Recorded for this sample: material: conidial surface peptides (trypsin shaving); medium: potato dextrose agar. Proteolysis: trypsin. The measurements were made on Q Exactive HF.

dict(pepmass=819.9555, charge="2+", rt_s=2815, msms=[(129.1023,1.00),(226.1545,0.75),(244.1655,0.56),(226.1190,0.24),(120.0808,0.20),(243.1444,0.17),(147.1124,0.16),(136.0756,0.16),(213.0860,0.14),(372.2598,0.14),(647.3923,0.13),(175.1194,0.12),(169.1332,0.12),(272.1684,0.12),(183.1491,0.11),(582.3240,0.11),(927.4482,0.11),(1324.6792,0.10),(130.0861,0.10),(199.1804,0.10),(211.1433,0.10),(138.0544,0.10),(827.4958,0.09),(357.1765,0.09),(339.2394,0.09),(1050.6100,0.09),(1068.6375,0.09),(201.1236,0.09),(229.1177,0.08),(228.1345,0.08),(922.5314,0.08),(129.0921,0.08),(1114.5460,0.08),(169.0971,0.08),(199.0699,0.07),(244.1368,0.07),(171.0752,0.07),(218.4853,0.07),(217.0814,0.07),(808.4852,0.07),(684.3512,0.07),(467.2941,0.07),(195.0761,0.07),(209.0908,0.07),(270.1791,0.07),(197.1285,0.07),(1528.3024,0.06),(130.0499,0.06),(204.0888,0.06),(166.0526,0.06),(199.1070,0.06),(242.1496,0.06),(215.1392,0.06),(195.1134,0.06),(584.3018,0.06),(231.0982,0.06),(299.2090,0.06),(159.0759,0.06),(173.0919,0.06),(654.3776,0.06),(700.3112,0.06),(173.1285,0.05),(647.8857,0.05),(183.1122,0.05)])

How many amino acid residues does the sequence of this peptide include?
Peptide length = 14 residues.

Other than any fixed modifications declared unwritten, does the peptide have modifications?
Yes, the peptide bears acetylation on the N-terminus.

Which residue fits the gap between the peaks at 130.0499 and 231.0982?
The distance between the peaks is 101.0483, which fits the residue mass of threonine (T), 101.0477.

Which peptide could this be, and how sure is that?
(+42.01)-STDPKIQDLLNKPK
Estimated confidence: high

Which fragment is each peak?
y1-H2O (129.10) | b1 (130.05) | y1-NH3 (130.09) | y1 (147.11) | b2-H2O (213.09) | y2-H2O (226.15) | b2 (231.10) | y2 (244.17) | internal PKI (339.24) | internal IQD (357.18) | y3 (372.26) | internal PKIQ (467.29) | internal PKIQD (582.32) | y11++ (647.39) | b6 (684.35) | y7 (827.50) | b8 (927.45) | y9 (1068.64)